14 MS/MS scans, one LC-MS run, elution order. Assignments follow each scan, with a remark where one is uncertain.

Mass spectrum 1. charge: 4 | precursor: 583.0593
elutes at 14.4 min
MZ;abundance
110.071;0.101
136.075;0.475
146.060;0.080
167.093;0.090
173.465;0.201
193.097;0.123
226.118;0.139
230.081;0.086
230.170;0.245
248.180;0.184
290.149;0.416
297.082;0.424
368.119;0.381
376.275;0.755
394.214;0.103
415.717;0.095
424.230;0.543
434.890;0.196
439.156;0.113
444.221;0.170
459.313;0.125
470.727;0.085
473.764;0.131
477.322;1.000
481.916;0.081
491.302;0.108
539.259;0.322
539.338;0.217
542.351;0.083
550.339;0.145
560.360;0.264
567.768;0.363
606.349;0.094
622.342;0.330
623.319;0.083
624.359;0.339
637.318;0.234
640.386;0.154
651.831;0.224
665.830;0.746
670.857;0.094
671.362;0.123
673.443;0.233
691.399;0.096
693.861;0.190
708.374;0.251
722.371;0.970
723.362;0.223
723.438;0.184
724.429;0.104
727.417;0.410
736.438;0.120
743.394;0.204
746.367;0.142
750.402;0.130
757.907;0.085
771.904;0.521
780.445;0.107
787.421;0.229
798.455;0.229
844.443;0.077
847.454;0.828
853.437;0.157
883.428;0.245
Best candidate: (+229.16)-EAMGGAHH(+57.02)GPVLVYM(+15.99)TK(+229.16), about even / (+229.16)-EAMGGAH(+57.02)HGPVLVYM(+15.99)TK(+229.16), less likely
Explained peaks, taking the likeliest candidate:
- y1 +K(+229.16), 376.275
- y2 +T, 477.322
- y3 +M(+15.99), 624.359
- y4 +Y, 787.421
- y4(2+), 394.214
- b6, 746.367
- b7 +H, 883.428
- b8(2+) +H(+57.02), 539.259
- b9(2+) +G, 567.768
- b11(2+) +PV, 665.830
- b11(3+), 444.221
- b12(2+) +L, 722.371
- b12(3+), 481.916
- b13(2+) +V, 771.904
- b14(2+) +Y, 853.437
- y2-H2O, 459.313
- y3-CH4SO, 560.360
- y3-H2O, 606.349
- y13-H2O(2+), 847.454
- H immonium, 110.071
- Y immonium, 136.075
- cleaved tag, 230.170

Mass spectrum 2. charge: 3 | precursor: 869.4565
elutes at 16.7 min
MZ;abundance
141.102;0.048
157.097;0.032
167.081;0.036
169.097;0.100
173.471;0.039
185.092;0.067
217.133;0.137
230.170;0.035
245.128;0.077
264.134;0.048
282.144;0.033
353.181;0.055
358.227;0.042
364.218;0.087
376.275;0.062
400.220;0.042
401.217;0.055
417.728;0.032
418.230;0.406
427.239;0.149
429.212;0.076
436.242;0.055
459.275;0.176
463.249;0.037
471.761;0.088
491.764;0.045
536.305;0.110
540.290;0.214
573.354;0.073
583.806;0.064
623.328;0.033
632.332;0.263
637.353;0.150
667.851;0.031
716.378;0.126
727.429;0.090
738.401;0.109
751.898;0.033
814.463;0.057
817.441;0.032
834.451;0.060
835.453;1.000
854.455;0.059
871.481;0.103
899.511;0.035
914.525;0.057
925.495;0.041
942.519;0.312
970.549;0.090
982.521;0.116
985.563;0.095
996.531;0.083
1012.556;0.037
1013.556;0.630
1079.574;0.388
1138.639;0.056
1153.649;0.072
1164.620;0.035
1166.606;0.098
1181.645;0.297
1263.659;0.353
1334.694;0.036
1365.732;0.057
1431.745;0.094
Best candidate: (+229.16)-GGGGYRGGHRSAAHSGANAVPVANR as its M+1 isotope, less likely
Explained peaks:
- y13, 1263.659
- y13(2+), 632.332
- y14 +A, 1334.694
- y14(2+), 667.851
- b7, 834.451
- b7(2+), 417.728
- y13-H2O(2+), 623.328
- b10-H2O, 1166.606
- b10-H2O(2+), 583.806
- cleaved tag, 230.170
- b7(2+) 13C, 418.230
- b7 13C, 835.453

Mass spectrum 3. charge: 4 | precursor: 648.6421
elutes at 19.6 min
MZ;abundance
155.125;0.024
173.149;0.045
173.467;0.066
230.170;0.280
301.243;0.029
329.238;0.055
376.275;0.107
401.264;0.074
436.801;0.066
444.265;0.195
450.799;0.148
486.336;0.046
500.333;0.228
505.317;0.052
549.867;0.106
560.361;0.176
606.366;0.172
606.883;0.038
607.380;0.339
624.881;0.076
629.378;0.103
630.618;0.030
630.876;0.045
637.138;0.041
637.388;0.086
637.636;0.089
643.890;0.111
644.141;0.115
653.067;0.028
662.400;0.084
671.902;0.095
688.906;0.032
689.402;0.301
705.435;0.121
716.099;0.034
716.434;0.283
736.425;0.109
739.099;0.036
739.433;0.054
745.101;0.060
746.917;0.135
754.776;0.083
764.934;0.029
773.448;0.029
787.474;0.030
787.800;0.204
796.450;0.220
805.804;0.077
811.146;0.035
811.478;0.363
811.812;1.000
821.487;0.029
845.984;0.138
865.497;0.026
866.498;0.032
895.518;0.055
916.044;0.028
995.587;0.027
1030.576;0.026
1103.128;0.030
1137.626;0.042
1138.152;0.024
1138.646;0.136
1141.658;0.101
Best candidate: (+229.16)-VDK(+229.16)VVVDEEGK(+229.16)VTEK(+229.16) as its M+1 isotope, almost certain
Molecular formula: C104[13C]16H204N22[15N]4O35 | From protein: Lactose permease-like protein (CTHT_0055680, G0SC27) | Protein's organism: Chaetomium thermophilum
Explained peaks:
- y1 +K(+229.16), 376.275
- y2 +E, 505.317
- y3 +T, 606.366
- y4 +V, 705.435
- y6(2+) +GK(+229.16), 560.361
- y7(2+) +E, 624.881
- y8(2+) +E, 689.402
- y9(2+) +D, 746.917
- y10(2+) +V, 796.450
- y11(2+) +V, 845.984
- y12(2+) +V, 895.518
- y13(3+) +K(+229.16), 716.434
- y14(3+) +D, 754.776
- b1 +(+229.16)-V, 329.238
- b2 +D, 444.265
- b3(2+) +K(+229.16), 401.264
- b4(2+) +V, 450.799
- b5(2+) +V, 500.333
- b6(2+) +V, 549.867
- b7(2+) +D, 607.380
- b8(2+) +E, 671.902
- b9(2+) +E, 736.425
- b10(2+) +G, 764.934
- b11(3+) +K(+229.16), 629.378
- b12(3+) +V, 662.400
- b14(3+) +TE, 739.099
- a1, 301.243
- prec-H2O(4+), 643.890
- prec-NH3(4+), 644.141
- cleaved tag, 230.170
- b14(3+) 13C, 739.433

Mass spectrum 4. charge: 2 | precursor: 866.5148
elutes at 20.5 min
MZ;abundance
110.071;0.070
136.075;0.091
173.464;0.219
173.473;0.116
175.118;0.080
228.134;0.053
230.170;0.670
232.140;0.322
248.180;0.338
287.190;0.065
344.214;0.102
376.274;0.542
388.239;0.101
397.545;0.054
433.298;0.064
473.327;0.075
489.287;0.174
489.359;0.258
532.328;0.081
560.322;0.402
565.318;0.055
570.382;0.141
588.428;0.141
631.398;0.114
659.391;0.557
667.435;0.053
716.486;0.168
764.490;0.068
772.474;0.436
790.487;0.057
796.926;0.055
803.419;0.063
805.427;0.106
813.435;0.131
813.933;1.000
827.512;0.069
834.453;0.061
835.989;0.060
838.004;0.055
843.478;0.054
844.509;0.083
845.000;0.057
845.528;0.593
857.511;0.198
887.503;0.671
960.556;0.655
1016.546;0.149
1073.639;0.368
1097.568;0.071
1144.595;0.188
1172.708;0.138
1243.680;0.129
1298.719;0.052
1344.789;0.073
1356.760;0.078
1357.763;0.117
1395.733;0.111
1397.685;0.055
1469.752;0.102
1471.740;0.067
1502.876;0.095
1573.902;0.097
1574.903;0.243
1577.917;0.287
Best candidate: (+229.16)-GTTAVLN(+0.98)EQVIK(+229.16), almost certain
Molecular formula: C71[13C]8H136N16[15N]2O24 | From protein: proteasome endopeptidase complex (CTHT_0054640, G0SBS7) | Protein's organism: Chaetomium thermophilum
Explained peaks:
- y1 +K(+229.16), 376.274
- y2 +I, 489.359
- y3 +V, 588.428
- y4 +Q, 716.486
- y5 +E, 845.528
- y6 +N(+0.98), 960.556
- y7 +L, 1073.639
- y8 +V, 1172.708
- y10 +TA, 1344.789
- b1 +(+229.16)-G, 287.190
- b2 +T, 388.239
- b3 +T, 489.287
- b4 +A, 560.322
- b5 +V, 659.391
- b6 +L, 772.474
- b7 +N(+0.98), 887.503
- b8 +E, 1016.546
- b9 +Q, 1144.595
- b10 +V, 1243.680
- b11 +I, 1356.760
- y5-H2O, 827.512
- a4, 532.328
- a5, 631.398
- prec-H2O(2+), 857.511
- internal QV, 228.134
- cleaved tag, 230.170
- b11 13C, 1357.763

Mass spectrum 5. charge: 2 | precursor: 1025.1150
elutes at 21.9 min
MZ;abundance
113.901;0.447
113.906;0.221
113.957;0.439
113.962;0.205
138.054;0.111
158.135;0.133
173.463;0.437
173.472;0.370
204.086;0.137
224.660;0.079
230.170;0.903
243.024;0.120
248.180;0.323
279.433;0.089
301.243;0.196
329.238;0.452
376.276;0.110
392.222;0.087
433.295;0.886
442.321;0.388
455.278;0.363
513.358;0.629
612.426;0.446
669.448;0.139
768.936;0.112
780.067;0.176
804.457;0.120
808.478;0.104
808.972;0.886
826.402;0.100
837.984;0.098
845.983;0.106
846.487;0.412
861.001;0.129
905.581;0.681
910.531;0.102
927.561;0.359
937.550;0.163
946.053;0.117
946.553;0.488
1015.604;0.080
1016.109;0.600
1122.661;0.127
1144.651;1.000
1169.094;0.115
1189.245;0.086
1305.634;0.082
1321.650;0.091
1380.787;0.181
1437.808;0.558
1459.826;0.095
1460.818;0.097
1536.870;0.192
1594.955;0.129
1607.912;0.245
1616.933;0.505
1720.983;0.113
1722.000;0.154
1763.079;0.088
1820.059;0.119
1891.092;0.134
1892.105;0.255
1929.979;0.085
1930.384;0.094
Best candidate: (+229.16)-VLAVGPGALDK(+229.16)DGK(+229.16) plus a sodium ion in place of a proton (+21.982 Da), site not determined, highly likely
From protein: Putative mitochondrial 10 kDa heat shock protein (CTHT_0031390, G0S4L1) | Protein's organism: Chaetomium thermophilum
Explained peaks:
- y1 +K(+229.16), 376.276
- y2 +G, 433.295
- y4 +K(+229.16)D, 905.581
- y9, 1380.787
- y10 +G, 1437.808
- y11 +V, 1536.870
- y11(2+), 768.936
- y12 +A, 1607.912
- y12(2+), 804.457
- y13 +L, 1720.983
- y13(2+), 861.001
- b1 +(+229.16)-V, 329.238
- b2 +L, 442.321
- b3 +A, 513.358
- b4 +V, 612.426
- b5 +G, 669.448
- b10, 1144.651
- b12 +K(+229.16)D, 1616.933
- b12(2+), 808.972
- a1, 301.243
- prec-H2O(2+), 1016.109
- cleaved tag, 230.170
- y13 13C, 1722.000

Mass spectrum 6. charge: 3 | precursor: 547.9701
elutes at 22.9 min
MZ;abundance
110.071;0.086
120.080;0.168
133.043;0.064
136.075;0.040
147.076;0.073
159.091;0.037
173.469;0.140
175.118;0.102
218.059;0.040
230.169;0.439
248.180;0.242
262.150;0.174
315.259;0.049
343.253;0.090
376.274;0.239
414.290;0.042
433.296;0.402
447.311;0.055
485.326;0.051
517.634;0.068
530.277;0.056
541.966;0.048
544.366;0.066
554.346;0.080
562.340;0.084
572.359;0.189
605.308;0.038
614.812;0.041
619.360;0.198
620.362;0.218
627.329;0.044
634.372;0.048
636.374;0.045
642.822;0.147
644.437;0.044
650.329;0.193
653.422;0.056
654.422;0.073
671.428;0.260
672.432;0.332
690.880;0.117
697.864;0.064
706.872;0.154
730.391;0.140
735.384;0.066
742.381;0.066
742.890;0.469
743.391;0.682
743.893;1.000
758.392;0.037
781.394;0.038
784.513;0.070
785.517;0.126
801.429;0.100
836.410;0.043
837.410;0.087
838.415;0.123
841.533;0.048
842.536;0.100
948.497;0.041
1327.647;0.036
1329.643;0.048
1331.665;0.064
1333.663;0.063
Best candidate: (+229.16)-LAASVLGC(+57.02)GEGK(+229.16) and a sodium ion in place of a proton (+21.982 Da), position not fixed by the fragments, highly likely
From protein: Ribosomal protein L19 (CTHT_0047080, G0S9T3) | Protein's organism: Chaetomium thermophilum
Explained peaks:
- y1 +K(+229.16), 376.274
- y2 +G, 433.296
- y10(2+), 614.812
- y11(2+) +A, 650.329
- b1 +(+229.16)-L, 343.253
- b2 +A, 414.290
- b3 +A, 485.326
- b4 +S, 572.359
- b5 +V, 671.428
- b6 +L, 784.513
- b7 +G, 841.533
- b4-H2O, 554.346
- b5-H2O, 653.422
- a1, 315.259
- a4, 544.366
- prec-H2O(3+), 541.966
- C(cam) immonium, 133.043
- cleaved tag, 230.169

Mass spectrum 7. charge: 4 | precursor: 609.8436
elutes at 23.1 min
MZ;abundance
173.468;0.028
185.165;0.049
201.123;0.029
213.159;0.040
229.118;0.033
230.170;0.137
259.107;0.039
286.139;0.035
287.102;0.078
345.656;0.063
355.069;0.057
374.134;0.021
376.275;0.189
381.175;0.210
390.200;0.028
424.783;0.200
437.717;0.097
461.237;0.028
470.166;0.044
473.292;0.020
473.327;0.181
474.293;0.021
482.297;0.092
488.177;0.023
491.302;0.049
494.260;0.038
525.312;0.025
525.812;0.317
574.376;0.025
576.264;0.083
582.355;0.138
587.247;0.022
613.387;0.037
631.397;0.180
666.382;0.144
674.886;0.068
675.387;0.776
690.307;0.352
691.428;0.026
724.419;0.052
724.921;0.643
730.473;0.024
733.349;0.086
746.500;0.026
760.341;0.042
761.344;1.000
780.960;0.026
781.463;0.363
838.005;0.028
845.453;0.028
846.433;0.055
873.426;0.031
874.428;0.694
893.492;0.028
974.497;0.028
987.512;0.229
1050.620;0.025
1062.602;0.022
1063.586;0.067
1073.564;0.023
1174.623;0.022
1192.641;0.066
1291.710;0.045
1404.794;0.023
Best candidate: (+229.16)-C(+57.02)ADNALLVEGISDK(+229.16)DK(+229.16) as its M+1 isotope, almost certain
Molecular formula: C96[13C]12H182N23[15N]3O34S | From protein: peptidylprolyl isomerase (CTHT_0046150, G0S9J9) | Protein's organism: Chaetomium thermophilum
Explained peaks:
- y1 +K(+229.16), 376.275
- y2 +D, 491.302
- y3(2+) +K(+229.16), 424.783
- y4(2+) +D, 482.297
- y5 +S, 1050.620
- y5(2+), 525.812
- y6(2+) +I, 582.355
- y8(2+) +EG, 675.387
- y9(2+) +V, 724.921
- y10(2+) +L, 781.463
- y11(2+) +L, 838.005
- b1 +(+229.16)-C(+57.02), 390.200
- b2 +A, 461.237
- b3 +D, 576.264
- b4 +N, 690.307
- b5 +A, 761.344
- b6 +L, 874.428
- b7 +L, 987.512
- y2-H2O, 473.292
- y8-H2O(2+), 666.382
- a5, 733.349
- a6, 846.433
- internal LV-CO, 185.165
- internal IS, 201.123
- internal LV, 213.159
- internal VE, 229.118
- internal VEG, 286.139
- cleaved tag, 230.170

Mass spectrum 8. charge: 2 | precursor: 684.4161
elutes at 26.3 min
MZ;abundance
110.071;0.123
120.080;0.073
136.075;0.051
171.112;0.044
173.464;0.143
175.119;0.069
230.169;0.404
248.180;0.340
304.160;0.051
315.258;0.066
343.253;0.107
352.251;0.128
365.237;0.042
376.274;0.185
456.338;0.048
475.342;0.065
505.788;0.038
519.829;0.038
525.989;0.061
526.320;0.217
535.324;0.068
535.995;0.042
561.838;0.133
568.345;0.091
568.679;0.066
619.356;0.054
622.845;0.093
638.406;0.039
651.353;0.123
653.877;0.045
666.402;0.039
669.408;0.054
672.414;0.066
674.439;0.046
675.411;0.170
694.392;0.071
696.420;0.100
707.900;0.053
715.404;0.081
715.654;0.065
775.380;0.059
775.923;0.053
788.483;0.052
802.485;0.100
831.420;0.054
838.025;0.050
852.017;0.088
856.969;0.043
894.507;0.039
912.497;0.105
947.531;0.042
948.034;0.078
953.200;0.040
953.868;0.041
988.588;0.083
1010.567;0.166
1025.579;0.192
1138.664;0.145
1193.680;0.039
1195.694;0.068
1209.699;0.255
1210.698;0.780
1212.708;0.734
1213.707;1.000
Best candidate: (+229.16)-LLSELQGK(+229.16) with a sodium ion in place of a proton (+21.982 Da) (unlocalised), about even
Explained peaks:
- y1 +K(+229.16), 376.274
- y4 +LQG, 674.439
- y6 +SE(+21.98), 912.497
- y7 +L, 1025.579
- b1 +(+229.16)-L, 343.253
- b2 +L, 456.338
- b4 +SE(+21.98), 694.392
- a1, 315.258
- a4, 666.402
- prec-H2O(2+), 675.411
- cleaved tag, 230.169

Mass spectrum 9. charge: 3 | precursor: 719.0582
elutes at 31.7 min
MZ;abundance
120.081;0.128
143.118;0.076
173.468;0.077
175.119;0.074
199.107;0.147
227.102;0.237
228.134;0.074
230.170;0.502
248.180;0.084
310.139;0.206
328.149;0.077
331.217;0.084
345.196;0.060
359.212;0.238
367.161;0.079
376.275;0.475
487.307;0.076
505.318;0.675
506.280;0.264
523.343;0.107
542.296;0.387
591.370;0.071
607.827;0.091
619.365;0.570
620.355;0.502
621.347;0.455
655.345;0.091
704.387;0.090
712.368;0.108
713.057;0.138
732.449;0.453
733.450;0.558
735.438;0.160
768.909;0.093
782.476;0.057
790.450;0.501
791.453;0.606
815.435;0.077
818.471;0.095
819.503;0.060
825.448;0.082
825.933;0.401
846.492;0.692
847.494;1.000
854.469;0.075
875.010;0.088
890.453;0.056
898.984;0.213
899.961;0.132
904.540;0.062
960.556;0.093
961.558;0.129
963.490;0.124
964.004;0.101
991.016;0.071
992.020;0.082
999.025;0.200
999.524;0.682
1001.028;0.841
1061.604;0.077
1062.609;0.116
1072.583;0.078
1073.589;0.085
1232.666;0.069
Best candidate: (+229.16)-EFLINPETGLGLDEK(+229.16) with a sodium ion in place of a proton (+21.982 Da); the site is not settled, highly likely
From protein: SUI1 domain-containing protein (CTHT_0011990, G0S115) | Protein's organism: Chaetomium thermophilum
Explained peaks:
- y1 +K(+229.16), 376.275
- y2 +E, 505.318
- y5 +GLD, 790.450
- y7 +GL, 960.556
- y8 +T, 1061.604
- y10(2+) +PE(+21.98), 655.345
- y11(2+) +N, 712.368
- y12(2+) +I, 768.909
- y13(2+) +L, 825.448
- y14(2+) +F, 898.984
- b1 +(+229.16)-E, 359.212
- b2 +F, 506.280
- b3 +L, 619.365
- b4 +I, 732.449
- b5 +N, 846.492
- y2-H2O, 487.307
- a1, 331.217
- a3, 591.370
- prec-H2O(3+), 713.057
- internal GLG, 228.134
- F immonium, 120.081
- cleaved tag, 230.170

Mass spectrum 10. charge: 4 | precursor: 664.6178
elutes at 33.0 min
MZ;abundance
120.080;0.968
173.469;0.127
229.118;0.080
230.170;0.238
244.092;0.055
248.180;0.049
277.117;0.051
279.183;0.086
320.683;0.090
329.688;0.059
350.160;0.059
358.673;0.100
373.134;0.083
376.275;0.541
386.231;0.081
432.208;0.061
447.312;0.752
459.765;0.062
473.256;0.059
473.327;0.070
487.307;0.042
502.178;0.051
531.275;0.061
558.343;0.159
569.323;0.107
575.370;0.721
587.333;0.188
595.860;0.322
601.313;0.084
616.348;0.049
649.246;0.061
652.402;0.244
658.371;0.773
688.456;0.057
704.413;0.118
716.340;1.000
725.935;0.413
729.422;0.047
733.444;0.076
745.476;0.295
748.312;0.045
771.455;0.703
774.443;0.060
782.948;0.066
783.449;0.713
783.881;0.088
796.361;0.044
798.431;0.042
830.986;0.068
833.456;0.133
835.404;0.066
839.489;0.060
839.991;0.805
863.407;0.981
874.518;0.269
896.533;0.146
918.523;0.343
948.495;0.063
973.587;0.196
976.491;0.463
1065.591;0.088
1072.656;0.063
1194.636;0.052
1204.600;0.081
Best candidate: (+229.16)-ENQDFIIDFLK(+229.16)EEQAK(+229.16) as its M+1 isotope, almost certain
Molecular formula: C112[13C]12H195N24[15N]3O36 | From protein: Putative wiskott-aldrich syndrome protein (CTHT_0012580, G0S173) | Protein's organism: Chaetomium thermophilum
Explained peaks:
- y1 +K(+229.16), 376.275
- y2 +A, 447.312
- y3 +Q, 575.370
- y4 +E, 704.413
- y5 +E, 833.456
- y6(2+) +K(+229.16), 595.860
- y7(2+) +L, 652.402
- y8(2+) +F, 725.935
- y9(2+) +D, 783.449
- y10(2+) +I, 839.991
- y11(2+) +I, 896.533
- b2 +(+229.16)-EN, 473.256
- b3 +Q, 601.313
- b4 +D, 716.340
- b5 +F, 863.407
- b6 +I, 976.491
- b8 +ID, 1204.600
- y3-NH3, 558.343
- y9-H2O(2+), 774.443
- y10-H2O(2+), 830.986
- a6, 948.495
- internal ID, 229.118
- internal QD, 244.092
- internal K(+229.16)E, 487.307
- internal K(+229.16)EE, 616.348
- internal DFLK(+229.16), 733.444
- F immonium, 120.080
- cleaved tag, 230.170

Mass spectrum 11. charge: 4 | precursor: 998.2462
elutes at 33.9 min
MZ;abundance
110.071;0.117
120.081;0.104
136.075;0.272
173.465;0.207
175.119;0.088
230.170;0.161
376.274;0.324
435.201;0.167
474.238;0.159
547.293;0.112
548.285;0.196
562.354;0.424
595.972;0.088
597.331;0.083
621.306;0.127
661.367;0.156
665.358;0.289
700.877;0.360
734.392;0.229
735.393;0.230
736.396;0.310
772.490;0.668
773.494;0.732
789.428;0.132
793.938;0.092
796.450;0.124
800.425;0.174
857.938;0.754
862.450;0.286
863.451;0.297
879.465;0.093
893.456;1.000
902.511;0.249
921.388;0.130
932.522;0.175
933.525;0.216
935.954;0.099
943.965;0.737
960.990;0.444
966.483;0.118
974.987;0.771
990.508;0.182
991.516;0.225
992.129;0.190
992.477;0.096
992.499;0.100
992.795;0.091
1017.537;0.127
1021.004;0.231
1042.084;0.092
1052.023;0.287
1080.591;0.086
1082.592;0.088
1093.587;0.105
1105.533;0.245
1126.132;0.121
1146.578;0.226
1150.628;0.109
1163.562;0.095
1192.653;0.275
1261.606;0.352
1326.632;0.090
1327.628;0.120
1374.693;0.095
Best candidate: (+229.16)-LAHSASPEAVHAAQDAYPGPPFGNLDEDLQILMER as its M+1 isotope, almost certain
Molecular formula: C173[13C]4H271N46[15N]O56S | From protein: Uncharacterized protein (CTHT_0017340, G0S2I4) | Protein's organism: Chaetomium thermophilum
Explained peaks:
- y1 +R, 175.119
- y3 +ME, 435.201
- y4 +L, 548.285
- y5 +I, 661.367
- y6 +Q, 789.428
- y7 +L, 902.511
- y8 +D, 1017.537
- y9 +E, 1146.578
- y10 +D, 1261.606
- y11 +L, 1374.693
- y16(2+), 943.965
- y18(2+) +PG, 1021.004
- b6, 796.450
- b9 +PEA, 1093.587
- b9(2+), 547.293
- b10 +V, 1192.653
- b11(2+) +H, 665.358
- b12(2+) +A, 700.877
- b13(2+) +A, 736.396
- b14(2+) +Q, 800.425
- b15(2+) +D, 857.938
- b16(2+) +A, 893.456
- b16(3+), 595.972
- b17(2+) +Y, 974.987
- b19(2+) +PG, 1052.023
- b17-NH3(2+), 966.483
- H immonium, 110.071
- F immonium, 120.081
- Y immonium, 136.075
- cleaved tag, 230.170

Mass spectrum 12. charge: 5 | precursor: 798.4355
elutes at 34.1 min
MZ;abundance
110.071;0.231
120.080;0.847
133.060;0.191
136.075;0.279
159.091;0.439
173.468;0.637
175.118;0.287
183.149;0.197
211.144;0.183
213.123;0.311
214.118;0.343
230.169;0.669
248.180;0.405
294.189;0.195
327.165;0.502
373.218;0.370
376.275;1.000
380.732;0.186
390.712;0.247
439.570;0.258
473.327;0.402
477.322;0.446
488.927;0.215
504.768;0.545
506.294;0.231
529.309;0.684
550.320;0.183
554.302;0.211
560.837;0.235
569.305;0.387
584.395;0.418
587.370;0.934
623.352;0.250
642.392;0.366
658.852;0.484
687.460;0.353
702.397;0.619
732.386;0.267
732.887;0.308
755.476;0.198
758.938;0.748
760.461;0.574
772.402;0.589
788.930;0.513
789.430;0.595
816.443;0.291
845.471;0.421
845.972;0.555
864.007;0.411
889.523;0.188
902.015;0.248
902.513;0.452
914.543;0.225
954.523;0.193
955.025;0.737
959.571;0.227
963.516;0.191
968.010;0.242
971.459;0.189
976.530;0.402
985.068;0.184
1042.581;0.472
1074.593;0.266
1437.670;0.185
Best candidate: (+229.16)-MHAPPK(+229.16)PADIPILEDPSILQ(+0.98)QYDGFLLGVPTR, less likely / (+229.16)-MHAPPK(+229.16)PADIPILEDPSILQQ(+0.98)YDGFLLGVPTR, less likely / (+229.16)-MHAPPK(+229.16)PADIPILEDPSILQQYDGFLLGVPTR as its M+1 isotope, less likely
From protein: Putative cytoplasm protein (CTHT_0055190, G0SBY0) | Protein's organism: Chaetomium thermophilum
Explained peaks, taking the likeliest candidate:
- y1 +R, 175.118
- y3 +PT, 373.218
- y5 +GV, 529.309
- y6 +L, 642.392
- y7 +L, 755.476
- y9 +GF, 959.571
- y10 +D, 1074.593
- b3 +(+229.16)-MHA, 569.305
- b6(2+) +PPK(+229.16), 560.837
- b9(2+) +PAD, 702.397
- b10(2+) +I, 758.938
- b10(3+), 506.294
- b12(2+) +PI, 864.007
- b14(2+) +LE, 985.068
- b15(2+) +D, 1042.581
- H immonium, 110.071
- F immonium, 120.080
- Y immonium, 136.075
- cleaved tag, 230.169

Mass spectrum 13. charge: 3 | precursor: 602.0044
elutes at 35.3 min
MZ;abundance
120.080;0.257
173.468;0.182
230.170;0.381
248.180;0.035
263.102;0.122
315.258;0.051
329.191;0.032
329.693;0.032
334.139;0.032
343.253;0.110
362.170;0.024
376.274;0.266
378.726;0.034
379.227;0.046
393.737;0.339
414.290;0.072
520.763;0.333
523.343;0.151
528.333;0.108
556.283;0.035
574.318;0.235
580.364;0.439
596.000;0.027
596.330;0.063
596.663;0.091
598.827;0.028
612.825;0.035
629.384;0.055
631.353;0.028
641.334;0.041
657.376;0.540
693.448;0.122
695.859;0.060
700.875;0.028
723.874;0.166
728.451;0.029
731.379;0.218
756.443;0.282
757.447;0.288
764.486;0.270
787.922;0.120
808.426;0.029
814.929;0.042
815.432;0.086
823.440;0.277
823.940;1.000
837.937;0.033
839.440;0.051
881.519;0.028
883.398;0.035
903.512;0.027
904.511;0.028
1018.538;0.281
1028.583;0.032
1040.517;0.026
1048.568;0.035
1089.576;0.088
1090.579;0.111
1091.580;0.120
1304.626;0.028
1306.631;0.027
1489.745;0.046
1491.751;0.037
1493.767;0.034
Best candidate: (+229.16)-IANEVFDALGFK(+229.16) plus a sodium ion in place of a proton (+21.982 Da), site not determined, highly likely
From protein: Histidine--tRNA ligase, mitochondrial (CTHT_0057790, G0SCM8) | Protein's organism: Chaetomium thermophilum
Explained peaks:
- y1 +K(+229.16), 376.274
- y2 +F, 523.343
- y3 +G, 580.364
- y4 +L, 693.448
- y5 +A, 764.486
- y7 +FD(+21.98), 1048.568
- y8(2+) +V, 574.318
- y10(2+) +NE, 695.859
- y11(2+) +A, 731.379
- b1 +(+229.16)-I, 343.253
- b2 +A, 414.290
- b3 +N, 528.333
- b4 +E, 657.376
- b5 +V, 756.443
- b6 +F, 903.512
- b7 +D(+21.98), 1040.517
- a1, 315.258
- a4, 629.384
- a5, 728.451
- prec-H2O(3+), 596.000
- prec-NH3(3+), 596.330
- F immonium, 120.080
- cleaved tag, 230.170
- prec-NH3(3+) 13C, 596.663
- b6 13C, 904.511

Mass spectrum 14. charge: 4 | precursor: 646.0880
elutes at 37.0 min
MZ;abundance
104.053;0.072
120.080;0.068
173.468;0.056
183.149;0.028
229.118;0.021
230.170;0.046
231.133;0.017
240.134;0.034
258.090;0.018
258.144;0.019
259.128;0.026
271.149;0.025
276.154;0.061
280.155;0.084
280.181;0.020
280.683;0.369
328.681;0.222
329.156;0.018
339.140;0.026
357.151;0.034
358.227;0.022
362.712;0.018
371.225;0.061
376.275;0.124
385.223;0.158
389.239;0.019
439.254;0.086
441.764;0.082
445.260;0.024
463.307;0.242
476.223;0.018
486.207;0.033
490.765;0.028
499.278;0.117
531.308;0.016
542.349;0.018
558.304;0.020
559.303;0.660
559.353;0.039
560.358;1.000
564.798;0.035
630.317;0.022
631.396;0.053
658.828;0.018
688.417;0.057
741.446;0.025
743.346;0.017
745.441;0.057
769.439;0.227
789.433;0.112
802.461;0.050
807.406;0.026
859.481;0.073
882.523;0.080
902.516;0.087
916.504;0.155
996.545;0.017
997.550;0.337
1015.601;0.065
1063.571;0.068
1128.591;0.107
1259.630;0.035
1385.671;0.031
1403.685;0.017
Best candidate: (+229.16)-QSNPLLDMMGSLFGGGGGAPSK(+229.16) as its M+2 isotope, almost certain
Molecular formula: C106[13C]8H185N27[15N]2O34S2 | From protein: Uncharacterized protein (CTHT_0028730, G0S7T3) | Protein's organism: Chaetomium thermophilum
Explained peaks:
- y1 +K(+229.16), 376.275
- y2 +S, 463.307
- y3 +P, 560.358
- y3(2+), 280.683
- y4 +A, 631.396
- y5 +G, 688.417
- y6 +G, 745.441
- y7 +G, 802.461
- y8 +G, 859.481
- y9 +G, 916.504
- y10 +F, 1063.571
- b1 +(+229.16)-Q, 358.227
- b2 +S, 445.260
- b3 +N, 559.303
- b5 +PL, 769.439
- b6 +L, 882.523
- b7 +D, 997.550
- b8 +M, 1128.591
- b9 +M, 1259.630
- b11 +GS, 1403.685
- y3-H2O, 542.349
- b11-H2O, 1385.671
- a3, 531.308
- a5, 741.446
- internal LD, 229.118
- internal GSL-H2O, 240.134
- internal GSL, 258.144
- internal PLLD, 439.254
- M immonium, 104.053
- F immonium, 120.080
- cleaved tag, 230.170

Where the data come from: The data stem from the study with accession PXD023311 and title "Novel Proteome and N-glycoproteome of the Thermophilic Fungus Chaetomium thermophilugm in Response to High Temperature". In terms of species, the sample is from Thermochaetoides thermophila. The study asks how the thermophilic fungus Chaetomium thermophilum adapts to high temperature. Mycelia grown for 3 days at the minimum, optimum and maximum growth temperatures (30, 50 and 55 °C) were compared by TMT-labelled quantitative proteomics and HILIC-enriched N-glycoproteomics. The sample: strain: CGMCC 3.17990; material: mycelium; medium: CCM medium; time: 3 days growth; temperature: 30, 50 and 55 °C mixed in one TMT set; fraction: 13. Peptides were generated by digestion with trypsin. The instrument in this experiment was Q Exactive Plus; ions were fragmented by HCD.